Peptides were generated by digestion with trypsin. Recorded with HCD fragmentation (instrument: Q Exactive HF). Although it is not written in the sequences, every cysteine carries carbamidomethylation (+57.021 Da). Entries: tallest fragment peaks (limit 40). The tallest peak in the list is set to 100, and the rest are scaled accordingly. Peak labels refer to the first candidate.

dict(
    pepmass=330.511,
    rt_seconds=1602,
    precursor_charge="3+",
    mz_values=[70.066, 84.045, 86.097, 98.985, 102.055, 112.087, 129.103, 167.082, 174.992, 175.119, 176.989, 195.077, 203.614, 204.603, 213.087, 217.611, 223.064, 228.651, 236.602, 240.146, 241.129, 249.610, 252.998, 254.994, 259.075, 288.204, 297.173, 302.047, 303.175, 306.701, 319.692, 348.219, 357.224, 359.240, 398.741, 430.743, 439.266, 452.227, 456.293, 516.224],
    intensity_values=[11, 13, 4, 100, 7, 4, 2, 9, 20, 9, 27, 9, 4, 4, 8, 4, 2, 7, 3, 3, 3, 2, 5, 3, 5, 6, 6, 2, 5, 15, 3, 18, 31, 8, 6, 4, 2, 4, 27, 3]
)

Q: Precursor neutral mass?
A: That works out to 988.511 Da: (m/z − 1.00728) × 3.

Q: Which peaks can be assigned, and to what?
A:
175.119	y1
288.204	y2
359.240	y3
456.293	y4
228.651	y4 2+
306.701	y5 2+
357.224	y6 2+
430.743	y7 2+
439.266	y4-NH3
348.219	y6-H2O 2+
398.741	y7-CH4SO 2+
213.087	b2-CH4SO
259.075	b2-H2O
516.224	b4-H2O
102.055	a1
70.066	P immonium
84.045	E-H2O immonium
86.097	L/I immonium
112.087	R-NH3 immonium

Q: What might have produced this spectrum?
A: EM[Oxidation]TRPALR
ID confidence: almost certain

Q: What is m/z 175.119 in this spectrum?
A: For m/z 175.119, the assignment is y1: the last residue (R), charge 1+.